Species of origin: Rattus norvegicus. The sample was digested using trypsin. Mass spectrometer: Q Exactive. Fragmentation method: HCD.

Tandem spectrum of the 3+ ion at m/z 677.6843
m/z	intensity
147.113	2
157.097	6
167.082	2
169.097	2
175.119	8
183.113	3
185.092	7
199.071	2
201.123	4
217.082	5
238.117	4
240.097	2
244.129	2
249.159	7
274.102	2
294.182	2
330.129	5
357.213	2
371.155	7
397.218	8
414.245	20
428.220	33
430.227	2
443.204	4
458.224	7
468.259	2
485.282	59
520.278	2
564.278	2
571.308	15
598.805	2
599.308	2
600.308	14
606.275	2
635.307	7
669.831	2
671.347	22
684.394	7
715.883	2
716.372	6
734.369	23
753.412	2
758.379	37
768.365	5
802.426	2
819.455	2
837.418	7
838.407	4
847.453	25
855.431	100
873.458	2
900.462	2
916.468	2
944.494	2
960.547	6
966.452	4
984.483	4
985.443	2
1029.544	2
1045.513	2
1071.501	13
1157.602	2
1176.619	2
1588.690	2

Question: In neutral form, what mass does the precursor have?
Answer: 2030.031 Da, obtained as 3 × (m/z − 1.00728).

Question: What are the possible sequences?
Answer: YIKDDVILSEPSADAPAAR
Estimated probability: 99%

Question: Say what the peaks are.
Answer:
y1: 175.119
y4: 414.245
y5: 485.282
y6: 600.308
y7: 671.347
y8: 758.379
y9: 855.431
y9 2+: 428.220
y10: 984.483
y11: 1071.501
b4: 520.278
b5: 635.307
b6: 734.369
b7: 847.453
b8: 960.547
b10: 1176.619
b13 2+: 716.372
y4-NH3: 397.218
y5-NH3: 468.259
y9-H2O: 837.418
y9-NH3: 838.407
y10-H2O: 966.452
a2: 249.159
a7: 819.455
int PS-CO: 157.097
int PS-H2O: 167.082
int AP: 169.097
int LS-H2O: 183.113
int PS: 185.092
int SE-H2O: 199.071
int LS: 201.123
int SE: 217.082
int KD: 244.129
int SAD: 274.102
int DDV: 330.129
int IKD: 357.213
int PSAD: 371.155
int KDDV: 458.224

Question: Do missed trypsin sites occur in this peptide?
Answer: Missed sites: 1, after K3.

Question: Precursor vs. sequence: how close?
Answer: The expected m/z is 677.6846, making the error -0.5 ppm.

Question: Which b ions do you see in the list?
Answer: b4, b5, b6, b7, b8, b10 and b13.

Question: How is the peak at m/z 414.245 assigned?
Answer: The ion y4 accounts for m/z 414.245: the last 4 residues (PAAR), charge 1+.